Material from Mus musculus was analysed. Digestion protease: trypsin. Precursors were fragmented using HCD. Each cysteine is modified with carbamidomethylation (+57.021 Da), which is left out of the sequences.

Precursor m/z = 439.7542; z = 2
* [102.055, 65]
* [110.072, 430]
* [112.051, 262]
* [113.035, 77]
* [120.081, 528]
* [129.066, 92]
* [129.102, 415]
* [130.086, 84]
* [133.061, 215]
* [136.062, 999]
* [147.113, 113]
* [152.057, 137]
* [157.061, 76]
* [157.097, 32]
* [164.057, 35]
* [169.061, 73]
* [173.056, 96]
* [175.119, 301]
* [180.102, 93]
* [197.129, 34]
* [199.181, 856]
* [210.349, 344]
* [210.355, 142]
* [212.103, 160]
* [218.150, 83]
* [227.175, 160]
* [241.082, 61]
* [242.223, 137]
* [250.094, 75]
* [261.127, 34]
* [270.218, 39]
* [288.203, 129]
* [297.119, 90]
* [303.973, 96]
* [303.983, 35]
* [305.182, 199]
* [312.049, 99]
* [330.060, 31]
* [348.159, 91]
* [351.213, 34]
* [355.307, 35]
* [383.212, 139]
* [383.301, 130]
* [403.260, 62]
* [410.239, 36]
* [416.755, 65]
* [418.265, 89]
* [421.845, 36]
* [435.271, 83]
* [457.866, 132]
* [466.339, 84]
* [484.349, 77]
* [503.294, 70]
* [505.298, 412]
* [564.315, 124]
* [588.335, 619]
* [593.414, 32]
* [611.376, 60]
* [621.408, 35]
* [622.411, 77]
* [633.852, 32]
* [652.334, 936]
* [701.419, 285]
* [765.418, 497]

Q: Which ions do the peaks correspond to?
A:
129.10  y1-18
130.09  y1-17
147.11  y1
199.18  a2
218.15  y2
227.18  b2
305.18  y3
348.16  int(LM(ox)S)
351.21  y7-64(2+)
383.21  y7(2+)
418.27  y4
505.30  y5
588.34  y6-64
652.33  y6
701.42  y7-64
765.42  y7

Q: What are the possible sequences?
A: ILM(ox)SLSAK
Match probability: 0.99
Other contenders: none

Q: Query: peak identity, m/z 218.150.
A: What appears at m/z 218.150 is y2, namely the last 2 residues (AK), charge 1+.